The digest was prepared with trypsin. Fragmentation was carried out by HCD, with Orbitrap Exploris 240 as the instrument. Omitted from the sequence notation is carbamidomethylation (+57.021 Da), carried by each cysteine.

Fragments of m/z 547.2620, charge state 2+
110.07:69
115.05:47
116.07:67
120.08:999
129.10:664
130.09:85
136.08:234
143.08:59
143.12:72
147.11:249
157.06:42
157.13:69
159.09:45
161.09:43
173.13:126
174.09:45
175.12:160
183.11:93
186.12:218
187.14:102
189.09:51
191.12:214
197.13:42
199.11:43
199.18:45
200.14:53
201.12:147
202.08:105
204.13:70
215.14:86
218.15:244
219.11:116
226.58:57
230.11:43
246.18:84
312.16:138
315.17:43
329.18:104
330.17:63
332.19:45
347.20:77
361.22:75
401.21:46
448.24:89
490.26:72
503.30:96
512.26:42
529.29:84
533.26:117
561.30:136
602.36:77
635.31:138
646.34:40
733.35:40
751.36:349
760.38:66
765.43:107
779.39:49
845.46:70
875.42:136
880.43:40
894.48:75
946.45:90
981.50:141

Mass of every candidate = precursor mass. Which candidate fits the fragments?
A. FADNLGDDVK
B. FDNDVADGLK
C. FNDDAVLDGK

The answer is A.

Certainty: near certain
Peak identities: 120.08 [imm F], 129.10 [y1-H2O], 130.09 [y1-NH3], 147.11 [y1], 191.12 [a2], 219.11 [b2], 246.18 [y2], 315.17 [y6-NH3++], 361.22 [y3], 533.26 [y5], 646.34 [y6], 760.38 [y7], 875.42 [y8], 946.45 [y9]